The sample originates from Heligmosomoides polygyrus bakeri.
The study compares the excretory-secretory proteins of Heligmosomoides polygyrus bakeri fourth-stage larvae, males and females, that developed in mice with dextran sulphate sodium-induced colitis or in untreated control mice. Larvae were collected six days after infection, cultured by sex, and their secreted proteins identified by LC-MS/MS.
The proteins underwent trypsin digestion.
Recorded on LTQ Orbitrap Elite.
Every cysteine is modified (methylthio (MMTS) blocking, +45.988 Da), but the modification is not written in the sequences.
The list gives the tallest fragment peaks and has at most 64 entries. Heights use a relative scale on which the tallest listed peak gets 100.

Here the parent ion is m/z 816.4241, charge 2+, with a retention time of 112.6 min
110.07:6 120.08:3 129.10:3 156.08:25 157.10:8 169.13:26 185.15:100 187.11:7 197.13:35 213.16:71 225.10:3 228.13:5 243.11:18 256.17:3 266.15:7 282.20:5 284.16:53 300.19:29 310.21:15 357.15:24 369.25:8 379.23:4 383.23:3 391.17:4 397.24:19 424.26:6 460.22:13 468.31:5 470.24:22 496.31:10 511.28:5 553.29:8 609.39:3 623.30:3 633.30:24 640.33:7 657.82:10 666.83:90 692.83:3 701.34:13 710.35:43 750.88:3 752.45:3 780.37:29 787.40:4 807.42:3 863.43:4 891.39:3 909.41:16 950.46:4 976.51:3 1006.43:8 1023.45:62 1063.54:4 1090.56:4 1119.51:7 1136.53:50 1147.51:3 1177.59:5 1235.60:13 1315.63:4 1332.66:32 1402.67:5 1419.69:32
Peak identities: 156.08 y_1 +H, 243.11 y_2 +S, 357.15 y_3 +N, 470.24 y_4 +L, 633.30 y_5 +Y, 780.37 y_6 +F, 909.41 y_7 +E, 1023.45 y_8 +N, 1136.53 y_9 +I, 1235.60 y_10 +V, 1332.66 y_11 +P, 666.83 y_11++, 1419.69 y_12 +S, 710.35 y_12++, 213.16 b_2 +IV, 300.19 b_3 +S, 397.24 b_4 +P, 496.31 b_5 +V, 225.10 y_2-H2O, 891.39 y_7-H2O, 1006.43 y_8-NH3, 1119.51 y_9-NH3, 1315.63 y_11-NH3, 657.82 y_11-H2O++, 1402.67 y_12-NH3, 701.34 y_12-H2O++, 750.88 y_13-H2O++, 379.23 b_4-H2O, 369.25 a_4, 468.31 a_5, 807.42 precursor-H2O++, 169.13 PV-CO internal, 187.11 VS internal, 197.13 PV internal, 228.13 IN internal, 266.15 VSP-H2O internal, 284.16 VSP internal, 310.21 PVI internal, 383.23 VSPV internal, 424.26 PVIN internal, 110.07 immonium H, 120.08 immonium F
Sequence: IVSPVINEFYLNSH (confident, 99%)
PTMs: none
Monoisotopic mass: 1630.8355 Da
Share of listed intensity explained: 81%
Organism: Heligmosomoides polygyrus
Peptide ends: one end was not made by the enzyme
Order not fixed by the main ion series: I1-V2